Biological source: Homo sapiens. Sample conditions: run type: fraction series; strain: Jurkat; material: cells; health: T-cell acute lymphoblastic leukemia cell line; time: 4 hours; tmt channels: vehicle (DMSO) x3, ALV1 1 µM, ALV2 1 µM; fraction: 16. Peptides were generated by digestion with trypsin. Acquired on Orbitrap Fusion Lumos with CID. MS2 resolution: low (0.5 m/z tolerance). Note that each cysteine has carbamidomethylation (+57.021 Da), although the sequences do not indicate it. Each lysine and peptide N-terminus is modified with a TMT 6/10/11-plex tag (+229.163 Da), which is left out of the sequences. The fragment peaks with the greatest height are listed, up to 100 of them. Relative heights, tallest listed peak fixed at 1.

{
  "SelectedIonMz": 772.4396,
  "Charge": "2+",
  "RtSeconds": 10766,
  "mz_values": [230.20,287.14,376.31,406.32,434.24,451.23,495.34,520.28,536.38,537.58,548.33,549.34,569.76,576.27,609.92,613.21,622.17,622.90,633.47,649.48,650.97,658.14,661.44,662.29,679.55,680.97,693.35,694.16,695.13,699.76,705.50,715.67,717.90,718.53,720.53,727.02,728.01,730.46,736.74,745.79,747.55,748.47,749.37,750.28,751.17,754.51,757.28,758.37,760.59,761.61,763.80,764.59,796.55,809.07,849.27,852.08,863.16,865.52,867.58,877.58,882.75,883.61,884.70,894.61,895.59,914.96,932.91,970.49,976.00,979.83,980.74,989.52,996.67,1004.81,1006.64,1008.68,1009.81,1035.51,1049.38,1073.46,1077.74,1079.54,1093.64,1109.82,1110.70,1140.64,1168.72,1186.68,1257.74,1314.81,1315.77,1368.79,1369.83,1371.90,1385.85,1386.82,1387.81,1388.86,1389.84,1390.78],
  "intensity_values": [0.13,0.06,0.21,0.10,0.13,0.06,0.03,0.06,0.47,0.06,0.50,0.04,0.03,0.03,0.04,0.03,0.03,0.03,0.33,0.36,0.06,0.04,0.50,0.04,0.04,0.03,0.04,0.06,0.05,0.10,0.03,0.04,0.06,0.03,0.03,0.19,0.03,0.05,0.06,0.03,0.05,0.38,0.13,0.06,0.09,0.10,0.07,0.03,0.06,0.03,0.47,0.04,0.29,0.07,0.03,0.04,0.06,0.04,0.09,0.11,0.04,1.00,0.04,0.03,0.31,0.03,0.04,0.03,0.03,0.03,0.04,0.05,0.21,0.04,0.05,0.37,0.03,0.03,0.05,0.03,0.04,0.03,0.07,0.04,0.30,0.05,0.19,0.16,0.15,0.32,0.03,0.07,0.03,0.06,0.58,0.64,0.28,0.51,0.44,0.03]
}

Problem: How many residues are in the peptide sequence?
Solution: Residue count: 9.

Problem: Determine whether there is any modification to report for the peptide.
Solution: No.

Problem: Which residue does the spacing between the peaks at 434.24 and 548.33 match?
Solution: Between the peaks lies a gap of 114.09, matching asparagine (N), for which the residue mass is 114.04.

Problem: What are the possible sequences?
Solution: GFNISFLCK (firm)

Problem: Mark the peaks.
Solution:
* 376.31 = y1+
* 406.32 = a2+
* 434.24 = b2+
* 536.38 = y2+
* 548.33 = b3+
* 549.34 = b3+ iso1
* 649.48 = y3+
* 661.44 = b4+
* 662.29 = b4+ iso1
* 720.53 = a5+
* 730.46 = b5-H2O+
* 748.47 = b5+
* 749.37 = b5+ iso1
* 763.80 = prec-H2O++
* 796.55 = y4+
* 865.52 = y5-H2O+
* 867.58 = a6+
* 877.58 = b6-H2O+
* 883.61 = y5+
* 884.70 = y5+ iso1
* 895.59 = b6+
* 996.67 = y6+
* 1008.68 = b7+
* 1009.81 = b7+ iso1
* 1093.64 = y7-NH3+
* 1110.70 = y7+
* 1140.64 = a8+
* 1168.72 = b8+
* 1257.74 = y8+

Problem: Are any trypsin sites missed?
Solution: The peptide contains none.

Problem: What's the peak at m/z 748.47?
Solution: That peak, m/z 748.47, is b5+: the first 5 residues (GFNIS), charge 1+.